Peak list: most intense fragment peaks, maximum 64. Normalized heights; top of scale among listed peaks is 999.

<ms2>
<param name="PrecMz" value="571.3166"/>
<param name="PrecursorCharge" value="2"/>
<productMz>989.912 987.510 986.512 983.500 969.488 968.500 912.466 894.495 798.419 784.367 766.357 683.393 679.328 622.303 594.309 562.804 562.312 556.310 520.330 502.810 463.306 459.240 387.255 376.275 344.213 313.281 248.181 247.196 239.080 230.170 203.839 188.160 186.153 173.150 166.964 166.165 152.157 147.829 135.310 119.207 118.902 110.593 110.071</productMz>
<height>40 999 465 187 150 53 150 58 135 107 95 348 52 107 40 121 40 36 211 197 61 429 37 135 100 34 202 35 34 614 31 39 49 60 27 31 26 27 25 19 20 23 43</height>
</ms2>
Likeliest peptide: [+229.1629]-YGGDGSK[+229.1629], more likely than not, 75%; alternatively something else, less likely, 25%
Neutral mass: 1140.619 Da
Peak labels: whole tag at 230.17, y1+ at 376.28, y2+ at 463.31, y3+ at 520.33, precursor-H2O++ at 562.31, precursor-NH3++ at 562.80, a4+ at 594.31, b4+ at 622.30, b5+ at 679.33, b6+ at 766.36

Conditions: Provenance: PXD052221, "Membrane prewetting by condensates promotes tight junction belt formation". The origin of the sample is Canis lupus familiaris. Time-resolved APEX2 proximity proteomics of ZO-1 in MDCK-II cells after a calcium switch, to follow how tight junction composition changes during belt assembly. Samples are compared with the calcium-depleted state (time zero) using TMT10plex labelling. Sample conditions: strain: MDCK-II. Proteins were digested with trypsin. Mass spectrometer used: Orbitrap Fusion Lumos.